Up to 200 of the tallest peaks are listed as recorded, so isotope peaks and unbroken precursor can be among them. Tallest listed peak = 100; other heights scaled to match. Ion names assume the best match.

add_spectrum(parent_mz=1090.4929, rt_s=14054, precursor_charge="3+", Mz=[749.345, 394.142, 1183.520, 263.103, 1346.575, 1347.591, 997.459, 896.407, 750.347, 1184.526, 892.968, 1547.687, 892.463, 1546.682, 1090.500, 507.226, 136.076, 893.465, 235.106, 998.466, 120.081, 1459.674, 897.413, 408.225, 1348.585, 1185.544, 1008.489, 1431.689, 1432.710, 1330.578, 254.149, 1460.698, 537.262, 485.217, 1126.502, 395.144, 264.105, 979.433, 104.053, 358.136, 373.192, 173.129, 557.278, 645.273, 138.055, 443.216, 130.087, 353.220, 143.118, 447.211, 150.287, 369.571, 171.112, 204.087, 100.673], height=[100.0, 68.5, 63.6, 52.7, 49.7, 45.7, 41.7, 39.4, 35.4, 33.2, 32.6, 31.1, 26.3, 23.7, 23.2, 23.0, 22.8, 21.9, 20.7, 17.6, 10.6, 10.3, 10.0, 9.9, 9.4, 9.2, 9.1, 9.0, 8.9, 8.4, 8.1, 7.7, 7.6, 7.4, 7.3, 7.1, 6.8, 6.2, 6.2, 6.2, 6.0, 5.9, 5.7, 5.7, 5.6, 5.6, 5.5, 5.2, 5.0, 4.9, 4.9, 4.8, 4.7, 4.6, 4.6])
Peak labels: 104.05 [M immonium], 120.08 [F immonium], 130.09 [y1-NH3+], 136.08 [Y immonium], 235.11 [a2+], 263.10 [b2+], 264.11 [b2+ M+1], 358.14 [internal QGGD], 373.19 [internal MIQ], 394.14 [b3+], 395.14 [b3+ M+1], 408.23 [y3+], 507.23 [b4+], 537.26 [y4+], 749.35 [y6+], 750.35 [y6+ M+1], 896.41 [y7+], 897.41 [y7+ M+1], 979.43 [y8-H2O+], 997.46 [y8+], 998.47 [y8+ M+1], 1126.50 [y9+], 1183.52 [y10+], 1184.53 [y10+ M+1], 1346.58 [y11+], 1459.67 [y12+], 1546.68 [y13+], 1547.69 [y13+ M+1]
ID: DFMIQGGDITTGDGTGGVSIYGETFPDENFK selected as M+1
Conf.: 90%
Monoisotopic mass: 3267.4554 Da
Backbone bonds with an ion: 13 of 30
From protein: Peptidyl-prolyl cis-trans isomerase C (PPIC, P45877)
Location: 93-123
Protein's organism: Homo sapiens
Measured neutral mass: 3268.457 Da (M+1 peak)
Order not shown by the fragments: D1-F2, Q5-V18, P26-D27, N29-K31

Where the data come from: Species of origin: Homo sapiens. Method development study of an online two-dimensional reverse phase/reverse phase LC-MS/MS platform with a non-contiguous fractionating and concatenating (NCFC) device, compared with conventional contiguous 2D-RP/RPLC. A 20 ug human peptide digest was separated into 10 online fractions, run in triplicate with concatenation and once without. Sample details: fraction: 04. enzyme=trypsin. Dissociation method: HCD.